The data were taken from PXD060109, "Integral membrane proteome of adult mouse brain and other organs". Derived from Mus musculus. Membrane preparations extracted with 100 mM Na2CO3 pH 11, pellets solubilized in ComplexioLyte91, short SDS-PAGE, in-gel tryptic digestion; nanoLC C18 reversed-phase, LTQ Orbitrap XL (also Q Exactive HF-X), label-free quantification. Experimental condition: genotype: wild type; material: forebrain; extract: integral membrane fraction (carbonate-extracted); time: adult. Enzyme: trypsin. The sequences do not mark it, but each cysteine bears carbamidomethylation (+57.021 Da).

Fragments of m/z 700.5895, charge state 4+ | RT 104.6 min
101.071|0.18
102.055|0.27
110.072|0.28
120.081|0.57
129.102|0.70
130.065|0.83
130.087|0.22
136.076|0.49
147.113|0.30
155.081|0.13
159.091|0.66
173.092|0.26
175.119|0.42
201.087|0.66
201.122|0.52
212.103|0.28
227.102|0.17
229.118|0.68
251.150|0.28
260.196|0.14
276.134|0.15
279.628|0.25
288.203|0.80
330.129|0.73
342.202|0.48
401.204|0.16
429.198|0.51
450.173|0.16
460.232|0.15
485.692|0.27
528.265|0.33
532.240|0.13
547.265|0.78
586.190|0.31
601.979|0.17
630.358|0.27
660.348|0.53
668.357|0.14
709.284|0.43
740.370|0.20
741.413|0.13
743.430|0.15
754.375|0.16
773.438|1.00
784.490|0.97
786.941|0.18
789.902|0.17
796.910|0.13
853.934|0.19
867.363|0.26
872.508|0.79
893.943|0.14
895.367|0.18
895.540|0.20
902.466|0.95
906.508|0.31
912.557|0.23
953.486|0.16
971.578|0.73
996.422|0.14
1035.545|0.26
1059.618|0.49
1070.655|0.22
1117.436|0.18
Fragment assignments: 175.119 y1, 288.203 y2, 630.358 y5, 743.430 y6, 906.508 y7, 1035.545 y8, 740.370 y12^2+, 796.910 y13^2+, 853.934 y14^2+, 902.466 y15^2+, 601.979 y15^3+, 251.150 b2, 212.103 b4^2+, 709.284 b7, 895.367 b8, 996.422 b9, 893.943 y15-17^2+, 101.071 immonium Q, 102.055 immonium E, 110.072 immonium H, 136.076 immonium Y, 159.091 immonium W
Assignment: LHGDDNGWTPNLDSNKEYLQVDLR - secure
Calculated monoisotopic mass: 2798.3260 Da; Precursor mass error: +1.0 ppm; Explained intensity: 31%; Cleavages seen: 14 of 23; Observed mass: 2798.329 Da; Order not fixed by the main ion series: L1-H2, G3-D4, D5-G7, D13-K16, Q20-D22